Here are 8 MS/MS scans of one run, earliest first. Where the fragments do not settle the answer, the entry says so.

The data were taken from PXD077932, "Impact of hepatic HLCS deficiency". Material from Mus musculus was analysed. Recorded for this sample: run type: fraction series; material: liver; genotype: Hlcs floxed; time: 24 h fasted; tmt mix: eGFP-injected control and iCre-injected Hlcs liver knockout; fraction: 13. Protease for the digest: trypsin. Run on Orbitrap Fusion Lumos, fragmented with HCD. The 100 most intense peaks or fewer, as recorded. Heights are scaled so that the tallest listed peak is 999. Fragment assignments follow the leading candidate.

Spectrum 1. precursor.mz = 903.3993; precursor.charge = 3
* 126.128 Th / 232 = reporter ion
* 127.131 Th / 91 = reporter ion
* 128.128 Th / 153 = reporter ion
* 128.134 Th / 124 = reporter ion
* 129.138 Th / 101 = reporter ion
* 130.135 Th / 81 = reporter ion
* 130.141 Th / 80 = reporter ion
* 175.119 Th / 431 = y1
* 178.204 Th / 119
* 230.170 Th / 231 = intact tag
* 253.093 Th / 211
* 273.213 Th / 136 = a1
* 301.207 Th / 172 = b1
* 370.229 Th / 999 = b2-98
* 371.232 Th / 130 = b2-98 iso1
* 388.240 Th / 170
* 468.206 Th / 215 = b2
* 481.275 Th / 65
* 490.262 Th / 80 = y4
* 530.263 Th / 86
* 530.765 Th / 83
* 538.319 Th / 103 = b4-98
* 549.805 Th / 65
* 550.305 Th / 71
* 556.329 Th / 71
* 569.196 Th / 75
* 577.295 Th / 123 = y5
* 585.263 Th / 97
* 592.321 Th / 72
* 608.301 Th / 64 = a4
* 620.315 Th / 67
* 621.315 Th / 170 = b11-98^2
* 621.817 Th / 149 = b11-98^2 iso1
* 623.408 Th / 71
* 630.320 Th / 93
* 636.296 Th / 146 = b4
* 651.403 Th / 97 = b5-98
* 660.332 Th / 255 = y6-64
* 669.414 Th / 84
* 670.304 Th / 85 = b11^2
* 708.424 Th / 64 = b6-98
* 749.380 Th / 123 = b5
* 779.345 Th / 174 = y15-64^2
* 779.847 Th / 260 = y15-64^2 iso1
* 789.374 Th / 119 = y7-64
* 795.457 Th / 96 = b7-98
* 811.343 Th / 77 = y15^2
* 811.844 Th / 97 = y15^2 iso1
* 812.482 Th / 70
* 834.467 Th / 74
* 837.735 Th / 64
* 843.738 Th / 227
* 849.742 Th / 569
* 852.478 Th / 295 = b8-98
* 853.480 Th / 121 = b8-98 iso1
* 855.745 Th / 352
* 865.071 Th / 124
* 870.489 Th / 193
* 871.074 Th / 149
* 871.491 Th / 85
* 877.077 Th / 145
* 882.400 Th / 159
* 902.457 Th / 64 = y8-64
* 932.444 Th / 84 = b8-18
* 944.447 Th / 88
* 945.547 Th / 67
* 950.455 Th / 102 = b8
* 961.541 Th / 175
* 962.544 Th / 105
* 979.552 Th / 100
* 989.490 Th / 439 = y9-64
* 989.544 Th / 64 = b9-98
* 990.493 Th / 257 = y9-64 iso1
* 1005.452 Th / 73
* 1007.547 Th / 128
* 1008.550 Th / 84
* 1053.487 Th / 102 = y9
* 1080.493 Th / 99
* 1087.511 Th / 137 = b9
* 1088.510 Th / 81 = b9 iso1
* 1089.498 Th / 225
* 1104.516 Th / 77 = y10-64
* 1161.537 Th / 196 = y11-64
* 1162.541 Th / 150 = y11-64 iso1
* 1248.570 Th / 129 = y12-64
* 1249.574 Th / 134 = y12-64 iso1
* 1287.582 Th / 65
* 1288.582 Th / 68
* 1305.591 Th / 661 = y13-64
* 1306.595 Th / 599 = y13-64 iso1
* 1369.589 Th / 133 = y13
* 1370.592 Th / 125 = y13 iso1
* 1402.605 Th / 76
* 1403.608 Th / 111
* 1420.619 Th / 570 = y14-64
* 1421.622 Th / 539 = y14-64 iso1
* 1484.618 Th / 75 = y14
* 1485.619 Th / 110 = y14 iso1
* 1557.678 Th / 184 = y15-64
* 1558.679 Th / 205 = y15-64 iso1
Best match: [TMT6plex]-AS[Phospho]PALGSGHHDGSGDSLEM[Oxidation]SSLDR (firm, 99%)
Modifications: a TMT 6/10/11-plex tag on the N-terminus, phosphorylation on S2 and oxidation on M19
Elemental formula: C103[13C]4H172N32[15N]O45PS
Theoretical neutral mass: 2707.1748 Da

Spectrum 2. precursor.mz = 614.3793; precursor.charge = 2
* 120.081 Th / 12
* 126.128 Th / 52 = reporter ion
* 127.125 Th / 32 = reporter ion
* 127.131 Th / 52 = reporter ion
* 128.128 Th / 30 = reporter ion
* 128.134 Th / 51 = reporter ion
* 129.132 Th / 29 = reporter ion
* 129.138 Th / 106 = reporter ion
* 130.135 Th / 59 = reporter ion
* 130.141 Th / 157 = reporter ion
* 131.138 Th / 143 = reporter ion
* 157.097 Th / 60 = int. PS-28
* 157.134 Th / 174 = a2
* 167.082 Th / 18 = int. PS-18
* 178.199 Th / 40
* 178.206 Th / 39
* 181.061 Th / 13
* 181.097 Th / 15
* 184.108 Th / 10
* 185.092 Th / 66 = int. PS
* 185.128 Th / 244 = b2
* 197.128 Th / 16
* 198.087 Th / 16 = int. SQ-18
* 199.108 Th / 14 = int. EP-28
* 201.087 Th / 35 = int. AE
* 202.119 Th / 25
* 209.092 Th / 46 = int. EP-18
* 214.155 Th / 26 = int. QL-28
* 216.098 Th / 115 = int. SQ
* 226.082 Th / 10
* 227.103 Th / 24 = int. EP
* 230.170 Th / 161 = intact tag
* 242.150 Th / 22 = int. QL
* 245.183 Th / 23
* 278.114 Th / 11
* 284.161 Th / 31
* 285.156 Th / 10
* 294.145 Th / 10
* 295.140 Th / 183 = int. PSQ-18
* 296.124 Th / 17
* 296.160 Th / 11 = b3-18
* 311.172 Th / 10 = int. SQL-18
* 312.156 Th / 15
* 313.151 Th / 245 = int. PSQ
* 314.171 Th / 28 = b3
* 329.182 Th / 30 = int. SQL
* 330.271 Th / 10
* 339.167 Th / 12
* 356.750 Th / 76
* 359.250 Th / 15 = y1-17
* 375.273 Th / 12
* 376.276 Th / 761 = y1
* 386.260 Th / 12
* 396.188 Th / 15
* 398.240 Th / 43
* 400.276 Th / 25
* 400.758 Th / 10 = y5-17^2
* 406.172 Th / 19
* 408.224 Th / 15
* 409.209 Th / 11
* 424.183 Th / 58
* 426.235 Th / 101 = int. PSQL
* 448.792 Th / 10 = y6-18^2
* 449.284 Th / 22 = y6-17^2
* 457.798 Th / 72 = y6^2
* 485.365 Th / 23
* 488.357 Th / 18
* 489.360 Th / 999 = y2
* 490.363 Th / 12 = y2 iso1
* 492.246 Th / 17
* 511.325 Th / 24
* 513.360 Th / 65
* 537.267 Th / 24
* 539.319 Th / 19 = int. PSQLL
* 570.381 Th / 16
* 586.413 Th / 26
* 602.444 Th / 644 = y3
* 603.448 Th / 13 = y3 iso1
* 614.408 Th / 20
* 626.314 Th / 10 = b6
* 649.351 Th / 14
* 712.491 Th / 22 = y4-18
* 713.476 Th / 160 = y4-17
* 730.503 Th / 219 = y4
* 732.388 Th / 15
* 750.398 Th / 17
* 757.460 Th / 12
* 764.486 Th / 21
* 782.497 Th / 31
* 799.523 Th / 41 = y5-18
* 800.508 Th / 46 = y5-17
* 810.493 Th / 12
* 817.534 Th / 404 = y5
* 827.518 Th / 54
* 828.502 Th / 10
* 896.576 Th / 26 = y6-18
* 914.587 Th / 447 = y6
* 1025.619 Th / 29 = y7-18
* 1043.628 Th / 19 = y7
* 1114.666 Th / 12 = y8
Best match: LAEPSQLLK[TMT6plex] (firm, 99%)
Modifications: a TMT 6/10/11-plex tag on K9
Elemental formula: C53[13C]4H99N12[15N]O16
Theoretical neutral mass: 1226.7437 Da
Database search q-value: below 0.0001
From protein: Junction plakoglobin (Jup, Q02257)

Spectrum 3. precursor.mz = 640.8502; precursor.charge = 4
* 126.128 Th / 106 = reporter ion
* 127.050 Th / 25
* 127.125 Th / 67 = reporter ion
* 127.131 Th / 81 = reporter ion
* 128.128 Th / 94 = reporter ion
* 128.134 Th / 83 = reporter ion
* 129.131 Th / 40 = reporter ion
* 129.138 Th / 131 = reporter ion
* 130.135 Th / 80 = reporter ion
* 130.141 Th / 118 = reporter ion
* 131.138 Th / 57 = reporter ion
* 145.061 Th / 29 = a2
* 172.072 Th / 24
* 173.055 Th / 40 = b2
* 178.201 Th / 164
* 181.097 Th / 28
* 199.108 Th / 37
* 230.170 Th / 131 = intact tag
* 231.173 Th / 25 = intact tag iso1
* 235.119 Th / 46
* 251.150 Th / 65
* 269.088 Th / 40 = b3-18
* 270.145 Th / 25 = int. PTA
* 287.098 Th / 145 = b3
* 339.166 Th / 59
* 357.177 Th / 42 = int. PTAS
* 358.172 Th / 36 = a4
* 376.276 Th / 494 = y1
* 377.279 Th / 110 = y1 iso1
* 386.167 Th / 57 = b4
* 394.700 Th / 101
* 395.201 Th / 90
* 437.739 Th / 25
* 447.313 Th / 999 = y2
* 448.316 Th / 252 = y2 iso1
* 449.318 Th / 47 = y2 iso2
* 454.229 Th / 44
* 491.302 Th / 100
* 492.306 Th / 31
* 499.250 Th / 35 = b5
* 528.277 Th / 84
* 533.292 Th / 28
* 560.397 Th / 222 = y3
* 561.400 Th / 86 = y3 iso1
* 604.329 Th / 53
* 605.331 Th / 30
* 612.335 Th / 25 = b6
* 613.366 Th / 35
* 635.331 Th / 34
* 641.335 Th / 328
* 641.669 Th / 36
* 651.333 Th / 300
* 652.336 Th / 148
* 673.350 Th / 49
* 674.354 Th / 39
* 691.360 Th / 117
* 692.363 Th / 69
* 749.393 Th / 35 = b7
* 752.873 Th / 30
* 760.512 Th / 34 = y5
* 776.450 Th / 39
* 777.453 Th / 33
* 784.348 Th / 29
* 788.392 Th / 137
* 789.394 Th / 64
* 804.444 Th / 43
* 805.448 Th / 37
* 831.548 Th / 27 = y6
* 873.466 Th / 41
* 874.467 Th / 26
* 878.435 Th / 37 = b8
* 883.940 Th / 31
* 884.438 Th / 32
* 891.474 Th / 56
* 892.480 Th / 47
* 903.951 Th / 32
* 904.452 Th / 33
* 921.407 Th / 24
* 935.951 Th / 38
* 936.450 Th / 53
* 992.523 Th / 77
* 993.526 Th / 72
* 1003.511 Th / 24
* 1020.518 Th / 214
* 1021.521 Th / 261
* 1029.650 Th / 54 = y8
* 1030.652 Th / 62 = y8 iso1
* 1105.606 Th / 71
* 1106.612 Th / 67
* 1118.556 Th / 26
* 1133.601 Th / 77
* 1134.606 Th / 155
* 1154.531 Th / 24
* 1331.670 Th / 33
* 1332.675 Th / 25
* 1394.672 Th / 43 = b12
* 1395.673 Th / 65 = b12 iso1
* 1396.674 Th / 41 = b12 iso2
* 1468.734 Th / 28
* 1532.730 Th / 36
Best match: DGNVLLHEM[Oxidation]QIQHPTASLIAK[TMT6plex] (good, 95%)
Modifications: oxidation on M9 and a TMT 6/10/11-plex tag on K21
Elemental formula: C109[13C]4H187N30[15N]O34S
Theoretical neutral mass: 2559.3682 Da
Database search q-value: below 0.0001

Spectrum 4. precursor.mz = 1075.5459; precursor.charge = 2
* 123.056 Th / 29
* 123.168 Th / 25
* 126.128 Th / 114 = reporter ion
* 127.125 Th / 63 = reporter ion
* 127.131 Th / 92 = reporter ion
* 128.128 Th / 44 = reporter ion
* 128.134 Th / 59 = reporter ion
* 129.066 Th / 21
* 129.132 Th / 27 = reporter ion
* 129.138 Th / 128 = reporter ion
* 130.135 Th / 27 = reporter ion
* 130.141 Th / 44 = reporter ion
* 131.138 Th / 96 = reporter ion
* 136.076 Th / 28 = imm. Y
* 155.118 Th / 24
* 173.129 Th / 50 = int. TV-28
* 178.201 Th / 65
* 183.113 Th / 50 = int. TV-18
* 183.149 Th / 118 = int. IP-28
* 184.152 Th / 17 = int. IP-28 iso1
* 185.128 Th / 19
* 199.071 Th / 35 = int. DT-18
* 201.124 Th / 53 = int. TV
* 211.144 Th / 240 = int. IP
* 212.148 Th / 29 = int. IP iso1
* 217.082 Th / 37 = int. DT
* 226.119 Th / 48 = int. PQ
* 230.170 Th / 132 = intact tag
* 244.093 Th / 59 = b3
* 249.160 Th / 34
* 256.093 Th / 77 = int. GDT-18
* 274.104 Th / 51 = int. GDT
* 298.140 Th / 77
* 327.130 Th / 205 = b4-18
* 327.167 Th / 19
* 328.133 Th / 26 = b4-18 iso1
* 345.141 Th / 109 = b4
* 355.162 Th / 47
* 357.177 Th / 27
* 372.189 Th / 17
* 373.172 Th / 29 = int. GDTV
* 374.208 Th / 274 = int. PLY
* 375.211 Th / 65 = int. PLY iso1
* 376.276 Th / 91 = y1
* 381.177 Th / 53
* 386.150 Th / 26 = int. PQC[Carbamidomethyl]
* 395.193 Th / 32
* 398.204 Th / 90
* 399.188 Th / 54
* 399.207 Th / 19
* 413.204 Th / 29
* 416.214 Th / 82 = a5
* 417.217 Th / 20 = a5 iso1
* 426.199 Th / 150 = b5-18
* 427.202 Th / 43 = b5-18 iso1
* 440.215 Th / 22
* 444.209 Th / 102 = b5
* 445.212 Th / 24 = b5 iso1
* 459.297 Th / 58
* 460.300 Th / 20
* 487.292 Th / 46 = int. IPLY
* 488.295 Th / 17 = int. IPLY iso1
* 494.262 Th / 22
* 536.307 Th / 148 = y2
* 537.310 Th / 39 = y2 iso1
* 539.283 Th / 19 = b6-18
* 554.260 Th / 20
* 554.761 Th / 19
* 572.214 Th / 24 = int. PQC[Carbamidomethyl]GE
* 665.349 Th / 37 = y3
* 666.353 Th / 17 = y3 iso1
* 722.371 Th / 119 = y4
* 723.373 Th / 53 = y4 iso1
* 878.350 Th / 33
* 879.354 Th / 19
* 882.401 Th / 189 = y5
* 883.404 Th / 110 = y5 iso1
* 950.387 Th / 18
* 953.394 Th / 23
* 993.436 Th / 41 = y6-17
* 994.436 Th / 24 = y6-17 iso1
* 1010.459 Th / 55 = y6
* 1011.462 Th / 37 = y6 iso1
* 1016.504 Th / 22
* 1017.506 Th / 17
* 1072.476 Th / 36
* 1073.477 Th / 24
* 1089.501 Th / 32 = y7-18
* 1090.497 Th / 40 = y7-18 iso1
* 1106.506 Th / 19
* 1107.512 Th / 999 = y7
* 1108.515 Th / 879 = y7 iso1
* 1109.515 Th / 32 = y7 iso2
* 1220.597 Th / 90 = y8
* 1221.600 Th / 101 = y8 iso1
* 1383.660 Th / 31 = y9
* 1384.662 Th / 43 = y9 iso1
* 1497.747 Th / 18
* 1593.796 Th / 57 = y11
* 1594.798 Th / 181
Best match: AGDTVIPLYIPQC[Carbamidomethyl]GEC[Carbamidomethyl]K[TMT6plex] (firm, 99%)
Modifications: carbamidomethylation on C13, carbamidomethylation on C16 and a TMT 6/10/11-plex tag on K17
Elemental formula: C91[13C]4H153N22[15N]O29S2
Theoretical neutral mass: 2149.0751 Da
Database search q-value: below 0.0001
From protein: Alcohol dehydrogenase class-3 (Adh5, P28474)

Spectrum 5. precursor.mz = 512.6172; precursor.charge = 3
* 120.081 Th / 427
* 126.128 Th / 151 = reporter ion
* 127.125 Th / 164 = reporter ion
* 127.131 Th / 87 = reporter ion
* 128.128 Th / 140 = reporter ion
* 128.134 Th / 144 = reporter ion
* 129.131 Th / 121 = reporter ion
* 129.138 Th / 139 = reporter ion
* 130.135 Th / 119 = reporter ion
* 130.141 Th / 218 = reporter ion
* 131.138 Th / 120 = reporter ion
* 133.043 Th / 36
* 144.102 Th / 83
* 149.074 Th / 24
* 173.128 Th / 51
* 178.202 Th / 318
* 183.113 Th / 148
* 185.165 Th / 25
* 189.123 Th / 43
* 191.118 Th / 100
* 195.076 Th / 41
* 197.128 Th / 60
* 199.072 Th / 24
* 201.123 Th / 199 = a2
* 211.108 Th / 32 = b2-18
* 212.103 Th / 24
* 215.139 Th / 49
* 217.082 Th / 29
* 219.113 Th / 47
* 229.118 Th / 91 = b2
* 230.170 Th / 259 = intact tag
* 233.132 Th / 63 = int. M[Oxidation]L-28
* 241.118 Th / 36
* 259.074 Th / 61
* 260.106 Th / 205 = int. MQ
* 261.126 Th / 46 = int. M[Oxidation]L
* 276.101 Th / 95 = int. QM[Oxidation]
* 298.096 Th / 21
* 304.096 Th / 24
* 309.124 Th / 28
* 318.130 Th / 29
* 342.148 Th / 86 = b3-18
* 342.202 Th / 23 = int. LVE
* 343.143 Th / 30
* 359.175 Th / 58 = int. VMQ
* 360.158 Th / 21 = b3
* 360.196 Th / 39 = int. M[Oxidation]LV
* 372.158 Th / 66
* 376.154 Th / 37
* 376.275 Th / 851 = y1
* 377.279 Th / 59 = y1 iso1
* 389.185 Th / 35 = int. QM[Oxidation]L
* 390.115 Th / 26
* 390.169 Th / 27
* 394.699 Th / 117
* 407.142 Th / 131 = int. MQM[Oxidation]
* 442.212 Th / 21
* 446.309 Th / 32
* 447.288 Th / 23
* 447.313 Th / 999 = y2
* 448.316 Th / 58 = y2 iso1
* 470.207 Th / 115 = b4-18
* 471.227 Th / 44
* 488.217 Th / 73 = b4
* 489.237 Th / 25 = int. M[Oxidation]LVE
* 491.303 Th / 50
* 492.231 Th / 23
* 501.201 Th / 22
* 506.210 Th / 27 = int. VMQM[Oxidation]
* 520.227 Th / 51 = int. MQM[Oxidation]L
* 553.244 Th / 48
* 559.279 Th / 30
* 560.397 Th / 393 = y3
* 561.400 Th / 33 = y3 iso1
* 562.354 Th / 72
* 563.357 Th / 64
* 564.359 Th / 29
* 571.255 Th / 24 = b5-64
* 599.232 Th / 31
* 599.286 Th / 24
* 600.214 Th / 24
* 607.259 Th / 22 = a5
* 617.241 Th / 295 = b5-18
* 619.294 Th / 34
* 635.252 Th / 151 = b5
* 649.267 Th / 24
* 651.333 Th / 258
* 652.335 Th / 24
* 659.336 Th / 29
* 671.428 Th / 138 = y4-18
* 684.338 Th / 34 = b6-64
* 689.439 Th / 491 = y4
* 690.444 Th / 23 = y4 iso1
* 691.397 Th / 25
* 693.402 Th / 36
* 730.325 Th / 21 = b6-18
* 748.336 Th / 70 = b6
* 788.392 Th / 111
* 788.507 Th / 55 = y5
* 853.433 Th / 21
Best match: EVMQM[Oxidation]LVELAK[TMT6plex] (firm, 99%)
Modifications: oxidation on M5 and a TMT 6/10/11-plex tag on K11
Elemental formula: C64[13C]4H119N14[15N]O20S2
Theoretical neutral mass: 1534.8302 Da
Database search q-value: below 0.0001

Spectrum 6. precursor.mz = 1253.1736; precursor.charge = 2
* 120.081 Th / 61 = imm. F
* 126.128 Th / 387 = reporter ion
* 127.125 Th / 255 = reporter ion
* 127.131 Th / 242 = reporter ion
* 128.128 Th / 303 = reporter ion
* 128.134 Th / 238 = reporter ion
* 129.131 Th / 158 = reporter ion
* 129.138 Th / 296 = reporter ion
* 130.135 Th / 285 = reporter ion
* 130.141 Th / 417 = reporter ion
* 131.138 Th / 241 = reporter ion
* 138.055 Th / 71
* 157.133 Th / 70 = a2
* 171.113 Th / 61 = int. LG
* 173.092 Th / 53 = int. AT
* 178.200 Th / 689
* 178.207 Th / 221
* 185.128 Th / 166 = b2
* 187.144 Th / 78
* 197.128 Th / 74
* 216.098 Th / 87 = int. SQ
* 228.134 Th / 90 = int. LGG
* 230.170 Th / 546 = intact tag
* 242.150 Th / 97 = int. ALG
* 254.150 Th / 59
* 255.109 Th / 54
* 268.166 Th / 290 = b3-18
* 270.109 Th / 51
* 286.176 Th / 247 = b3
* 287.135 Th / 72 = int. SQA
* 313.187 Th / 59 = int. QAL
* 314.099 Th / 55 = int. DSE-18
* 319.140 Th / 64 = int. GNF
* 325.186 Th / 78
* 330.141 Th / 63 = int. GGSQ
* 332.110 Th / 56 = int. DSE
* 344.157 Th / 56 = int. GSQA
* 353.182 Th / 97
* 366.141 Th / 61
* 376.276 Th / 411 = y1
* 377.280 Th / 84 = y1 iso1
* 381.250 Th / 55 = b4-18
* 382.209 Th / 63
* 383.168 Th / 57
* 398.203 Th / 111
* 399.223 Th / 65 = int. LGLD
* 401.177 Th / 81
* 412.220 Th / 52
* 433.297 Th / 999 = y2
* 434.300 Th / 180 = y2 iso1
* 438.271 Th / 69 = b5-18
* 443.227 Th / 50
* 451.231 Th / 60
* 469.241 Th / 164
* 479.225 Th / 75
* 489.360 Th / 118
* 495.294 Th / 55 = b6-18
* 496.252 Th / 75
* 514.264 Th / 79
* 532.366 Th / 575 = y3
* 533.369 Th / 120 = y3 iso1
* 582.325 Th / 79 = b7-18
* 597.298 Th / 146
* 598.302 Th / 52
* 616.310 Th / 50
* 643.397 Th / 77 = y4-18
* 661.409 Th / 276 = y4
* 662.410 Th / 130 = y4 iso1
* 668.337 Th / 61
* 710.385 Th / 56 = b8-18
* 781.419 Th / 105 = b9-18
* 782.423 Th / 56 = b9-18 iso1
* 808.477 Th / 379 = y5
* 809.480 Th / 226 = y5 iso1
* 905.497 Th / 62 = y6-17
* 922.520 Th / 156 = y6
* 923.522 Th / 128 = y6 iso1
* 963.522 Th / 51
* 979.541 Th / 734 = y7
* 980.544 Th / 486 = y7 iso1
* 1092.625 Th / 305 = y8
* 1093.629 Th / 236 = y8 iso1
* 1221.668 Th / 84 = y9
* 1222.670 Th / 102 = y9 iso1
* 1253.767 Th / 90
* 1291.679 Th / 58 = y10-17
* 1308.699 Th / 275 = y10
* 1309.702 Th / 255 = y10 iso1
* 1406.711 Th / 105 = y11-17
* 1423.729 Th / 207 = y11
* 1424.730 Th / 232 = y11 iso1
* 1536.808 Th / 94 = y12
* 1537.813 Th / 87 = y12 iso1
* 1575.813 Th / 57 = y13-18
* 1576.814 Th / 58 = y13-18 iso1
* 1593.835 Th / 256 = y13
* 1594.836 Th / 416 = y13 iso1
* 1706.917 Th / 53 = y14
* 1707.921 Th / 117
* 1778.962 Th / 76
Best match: LATLGGSQALGLDSEIGNFEVGK[TMT6plex] (firm, 99%)
Modifications: a TMT 6/10/11-plex tag on K23
Elemental formula: C107[13C]4H182N27[15N]O37
Theoretical neutral mass: 2504.3325 Da
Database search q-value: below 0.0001
From protein: Guanine deaminase (Gda, Q9R111)

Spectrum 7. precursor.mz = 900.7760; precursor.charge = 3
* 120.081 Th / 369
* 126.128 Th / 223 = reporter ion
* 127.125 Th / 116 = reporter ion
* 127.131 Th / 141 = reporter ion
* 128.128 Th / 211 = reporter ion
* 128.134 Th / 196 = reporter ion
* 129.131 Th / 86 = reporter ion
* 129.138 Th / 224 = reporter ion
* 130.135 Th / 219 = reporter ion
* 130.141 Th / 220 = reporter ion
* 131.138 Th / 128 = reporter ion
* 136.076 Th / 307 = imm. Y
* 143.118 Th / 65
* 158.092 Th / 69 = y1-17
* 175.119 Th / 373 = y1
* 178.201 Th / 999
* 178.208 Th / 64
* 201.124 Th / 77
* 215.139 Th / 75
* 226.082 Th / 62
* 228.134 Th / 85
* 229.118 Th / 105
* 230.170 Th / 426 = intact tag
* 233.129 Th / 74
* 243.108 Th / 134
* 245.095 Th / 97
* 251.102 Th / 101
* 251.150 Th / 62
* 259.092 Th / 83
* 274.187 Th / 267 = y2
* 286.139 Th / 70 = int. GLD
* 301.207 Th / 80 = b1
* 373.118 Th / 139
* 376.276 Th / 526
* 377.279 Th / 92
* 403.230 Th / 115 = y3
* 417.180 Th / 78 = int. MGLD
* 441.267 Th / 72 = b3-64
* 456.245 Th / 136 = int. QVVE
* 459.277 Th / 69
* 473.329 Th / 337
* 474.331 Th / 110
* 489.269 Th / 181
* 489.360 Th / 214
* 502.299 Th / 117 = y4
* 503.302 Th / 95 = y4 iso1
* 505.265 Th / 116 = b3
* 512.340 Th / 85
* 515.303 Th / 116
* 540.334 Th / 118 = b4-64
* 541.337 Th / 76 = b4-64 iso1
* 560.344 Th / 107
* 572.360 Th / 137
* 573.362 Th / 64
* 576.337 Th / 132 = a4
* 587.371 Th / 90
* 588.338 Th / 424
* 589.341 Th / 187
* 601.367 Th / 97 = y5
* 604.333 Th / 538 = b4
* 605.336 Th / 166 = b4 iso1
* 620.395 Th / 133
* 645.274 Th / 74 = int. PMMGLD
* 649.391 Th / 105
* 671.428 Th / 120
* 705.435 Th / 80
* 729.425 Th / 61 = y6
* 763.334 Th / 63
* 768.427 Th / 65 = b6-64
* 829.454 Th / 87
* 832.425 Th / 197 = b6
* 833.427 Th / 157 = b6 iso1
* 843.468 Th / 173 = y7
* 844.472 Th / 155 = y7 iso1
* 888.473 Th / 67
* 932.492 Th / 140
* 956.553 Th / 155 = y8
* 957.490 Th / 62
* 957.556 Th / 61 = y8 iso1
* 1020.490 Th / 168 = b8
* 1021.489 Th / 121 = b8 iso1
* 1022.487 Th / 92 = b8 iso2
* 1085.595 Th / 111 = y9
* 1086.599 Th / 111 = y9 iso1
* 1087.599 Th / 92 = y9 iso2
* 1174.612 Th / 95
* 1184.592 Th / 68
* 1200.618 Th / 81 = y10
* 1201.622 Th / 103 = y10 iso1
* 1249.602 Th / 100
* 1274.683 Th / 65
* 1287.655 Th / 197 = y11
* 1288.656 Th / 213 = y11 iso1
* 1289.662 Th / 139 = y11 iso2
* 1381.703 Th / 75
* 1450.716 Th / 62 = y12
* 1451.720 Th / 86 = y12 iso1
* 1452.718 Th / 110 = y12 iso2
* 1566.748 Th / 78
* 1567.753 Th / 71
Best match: [TMT6plex]-AM[Oxidation]GVPMMGLDYSDEINQVVEVR with an M+2 precursor (fair, 80%); alternatively [TMT6plex]-AMGVPM[Oxidation]MGLDYSDEINQVVEVR with an M+2 precursor (speculative, 15%)
The fragments leave the site open.
From protein: Pregnancy zone protein (Pzp, Q61838)

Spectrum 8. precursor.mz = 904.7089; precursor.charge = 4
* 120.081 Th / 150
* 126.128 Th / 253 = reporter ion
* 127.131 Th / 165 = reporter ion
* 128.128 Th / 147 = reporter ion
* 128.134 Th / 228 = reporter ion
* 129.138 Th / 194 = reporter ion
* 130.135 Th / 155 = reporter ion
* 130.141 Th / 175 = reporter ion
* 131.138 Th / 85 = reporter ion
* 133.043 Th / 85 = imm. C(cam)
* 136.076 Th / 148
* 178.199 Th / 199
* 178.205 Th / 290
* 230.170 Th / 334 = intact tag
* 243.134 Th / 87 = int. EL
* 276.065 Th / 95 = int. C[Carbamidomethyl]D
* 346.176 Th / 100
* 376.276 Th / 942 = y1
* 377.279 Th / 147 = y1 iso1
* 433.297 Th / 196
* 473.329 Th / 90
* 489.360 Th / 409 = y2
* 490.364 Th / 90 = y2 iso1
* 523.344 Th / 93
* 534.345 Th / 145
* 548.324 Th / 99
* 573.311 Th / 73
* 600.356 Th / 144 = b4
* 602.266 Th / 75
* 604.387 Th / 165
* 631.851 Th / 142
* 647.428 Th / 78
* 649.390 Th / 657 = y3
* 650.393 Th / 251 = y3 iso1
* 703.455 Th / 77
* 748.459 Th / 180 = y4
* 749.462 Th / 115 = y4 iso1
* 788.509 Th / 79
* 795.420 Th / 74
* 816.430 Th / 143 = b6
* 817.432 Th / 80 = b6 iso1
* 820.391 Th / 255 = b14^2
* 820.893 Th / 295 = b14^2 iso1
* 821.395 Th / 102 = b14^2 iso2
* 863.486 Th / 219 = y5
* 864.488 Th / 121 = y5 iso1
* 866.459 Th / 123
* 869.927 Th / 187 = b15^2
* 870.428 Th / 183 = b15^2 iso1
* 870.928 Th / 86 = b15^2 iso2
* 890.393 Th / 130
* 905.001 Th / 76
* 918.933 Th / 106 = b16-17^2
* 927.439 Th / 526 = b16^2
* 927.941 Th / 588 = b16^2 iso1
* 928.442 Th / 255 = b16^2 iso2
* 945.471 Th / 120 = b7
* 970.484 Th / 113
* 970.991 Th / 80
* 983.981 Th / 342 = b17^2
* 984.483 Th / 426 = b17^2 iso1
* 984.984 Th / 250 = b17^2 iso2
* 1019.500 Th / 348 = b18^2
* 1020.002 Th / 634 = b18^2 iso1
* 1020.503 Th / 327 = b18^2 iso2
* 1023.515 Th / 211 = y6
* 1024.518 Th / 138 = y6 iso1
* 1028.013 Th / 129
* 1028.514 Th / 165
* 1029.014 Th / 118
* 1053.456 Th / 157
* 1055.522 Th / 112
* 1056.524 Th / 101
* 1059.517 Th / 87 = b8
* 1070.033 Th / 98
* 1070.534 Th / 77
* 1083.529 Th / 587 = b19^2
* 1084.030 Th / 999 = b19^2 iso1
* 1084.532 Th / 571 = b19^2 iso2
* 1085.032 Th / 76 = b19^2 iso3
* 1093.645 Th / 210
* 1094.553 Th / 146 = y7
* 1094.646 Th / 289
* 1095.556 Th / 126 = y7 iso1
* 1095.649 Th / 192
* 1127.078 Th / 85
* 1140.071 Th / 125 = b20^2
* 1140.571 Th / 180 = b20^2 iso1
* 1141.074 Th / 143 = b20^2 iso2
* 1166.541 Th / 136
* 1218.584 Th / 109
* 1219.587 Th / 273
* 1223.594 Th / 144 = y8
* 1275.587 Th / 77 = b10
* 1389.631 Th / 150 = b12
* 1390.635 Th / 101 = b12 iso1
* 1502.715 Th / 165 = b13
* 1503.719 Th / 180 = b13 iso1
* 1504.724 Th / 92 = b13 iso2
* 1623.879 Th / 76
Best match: [TMT6plex]-GAELSEENSEGGLHVDLAQIIEAC[Carbamidomethyl]DVC[Carbamidomethyl]LK[TMT6plex] with an M+1 precursor (firm, 99%)
Modifications: a TMT 6/10/11-plex tag on the N-terminus, carbamidomethylation on C24, carbamidomethylation on C27 and a TMT 6/10/11-plex tag on K29
Elemental formula: C147[13C]8H254N38[15N]2O54S2
Theoretical neutral mass: 3613.8010 Da
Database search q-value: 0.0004
From protein: Eukaryotic translation initiation factor 3 subunit M (Eif3m, Q99JX4)